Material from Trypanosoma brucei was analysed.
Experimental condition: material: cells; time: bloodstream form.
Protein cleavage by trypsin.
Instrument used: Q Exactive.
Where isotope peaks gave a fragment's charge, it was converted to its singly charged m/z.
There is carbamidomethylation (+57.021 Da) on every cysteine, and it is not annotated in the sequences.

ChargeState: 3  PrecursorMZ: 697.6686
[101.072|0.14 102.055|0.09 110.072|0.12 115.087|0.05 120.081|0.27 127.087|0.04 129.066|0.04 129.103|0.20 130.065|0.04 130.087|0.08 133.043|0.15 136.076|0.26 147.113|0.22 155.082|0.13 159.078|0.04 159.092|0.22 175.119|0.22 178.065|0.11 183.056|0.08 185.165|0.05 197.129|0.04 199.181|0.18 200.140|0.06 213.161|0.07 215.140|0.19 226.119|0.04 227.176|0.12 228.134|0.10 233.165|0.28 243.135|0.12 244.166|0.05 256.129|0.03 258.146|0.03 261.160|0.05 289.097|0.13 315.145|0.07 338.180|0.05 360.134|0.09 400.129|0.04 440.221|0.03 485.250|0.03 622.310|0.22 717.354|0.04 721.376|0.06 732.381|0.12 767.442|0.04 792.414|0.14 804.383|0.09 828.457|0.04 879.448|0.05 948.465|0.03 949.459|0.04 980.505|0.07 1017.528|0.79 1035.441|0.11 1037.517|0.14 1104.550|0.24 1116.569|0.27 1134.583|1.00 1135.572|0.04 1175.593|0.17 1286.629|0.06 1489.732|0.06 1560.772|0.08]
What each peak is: 175.119 (y1 +R), 338.180 (y2 +Y), 485.250 (y3 +F), 622.310 (y4 +H), 721.376 (y5 +V), 792.414 (y6 +A), 1017.528 (y8 +PQ), 1104.550 (y9 +S), 1175.593 (y10 +A), 1489.732 (y12 +WQ), 1560.772 (y13 +A), 243.135 (b2 +IE), 1286.629 (y11-17), 215.140 (a2), 256.129 (internal-ASP), 360.134 (internal-CQA), 101.072 (imm(Q)), 102.055 (imm(E)), 110.072 (imm(H)), 120.081 (imm(F)), 133.043 (imm(C(cam))), 136.076 (imm(Y)), 159.092 (imm(W))
Candidates, best first:
1. IECQAWQASPQAVHFYR | high
Share of listed intensity explained: 46%
Backbone bonds with an ion: 12 of 16
Residues the ladder does not order: I1-E2, C3-Q4, W6-Q7, P10-Q11